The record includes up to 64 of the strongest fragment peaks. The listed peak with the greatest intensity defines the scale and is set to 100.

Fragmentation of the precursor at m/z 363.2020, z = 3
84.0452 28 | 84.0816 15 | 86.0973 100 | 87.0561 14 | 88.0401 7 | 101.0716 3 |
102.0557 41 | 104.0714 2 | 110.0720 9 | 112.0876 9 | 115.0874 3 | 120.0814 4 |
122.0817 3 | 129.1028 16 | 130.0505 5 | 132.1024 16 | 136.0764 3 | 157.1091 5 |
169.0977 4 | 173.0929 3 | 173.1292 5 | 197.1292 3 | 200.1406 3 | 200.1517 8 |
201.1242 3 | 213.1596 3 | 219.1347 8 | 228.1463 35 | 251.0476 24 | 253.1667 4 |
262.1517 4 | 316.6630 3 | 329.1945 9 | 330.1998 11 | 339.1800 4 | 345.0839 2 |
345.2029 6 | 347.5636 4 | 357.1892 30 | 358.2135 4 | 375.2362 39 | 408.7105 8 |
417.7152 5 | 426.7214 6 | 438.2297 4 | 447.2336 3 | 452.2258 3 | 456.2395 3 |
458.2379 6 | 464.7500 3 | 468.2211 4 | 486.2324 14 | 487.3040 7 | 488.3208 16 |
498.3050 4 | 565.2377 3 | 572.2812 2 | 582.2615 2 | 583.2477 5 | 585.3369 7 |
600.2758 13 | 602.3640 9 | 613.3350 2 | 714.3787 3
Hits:
1. RAEENIRSL - very strong, 99%
Modified residues: none; Formula: C44H78N16O16; Explained intensity: 69%; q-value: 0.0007; Protein match: Solute carrier family 12 member 7 (SLC12A7, Q9Y666); Location: 744-752
Fragment annotation: 84.0452 (imm(E-H2O)) | 86.0973 (imm(L/I)) | 87.0561 (imm(N)) | 102.0557 (imm(E)) | 112.0876 (imm(R-NH3)) | 132.1024 (y1+) | 200.1517 (a2+) | 201.1242 (y2-H2O+) | 219.1347 (y2+) | 228.1463 (b2+) | 329.1945 (a3+) | 339.1800 (b3-H2O+) | 357.1892 (b3+) | 358.2135 (y3-NH3+) | 375.2362 (y3+) | 426.7214 (b7-NH3++) | 458.2379 (a4+) | 468.2211 (b4-H2O+) | 486.2324 (b4+) | 488.3208 (y4+) | 572.2812 (a5+) | 582.2615 (b5-H2O+) | 583.2477 (b5-NH3+) | 585.3369 (y5-NH3+) | 600.2758 (b5+) | 602.3640 (y5+) | 714.3787 (y6-NH3+)

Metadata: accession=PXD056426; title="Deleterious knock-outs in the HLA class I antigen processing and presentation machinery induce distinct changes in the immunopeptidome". The sample material stems from Homo sapiens. Experimental condition: strain: HAP1; material: cultured cells; extract: HLA class I immunopeptides (W6/32 immunoprecipitation). No protease was added before measurement. MS2 spectra: HCD, acquired on Q Exactive HF.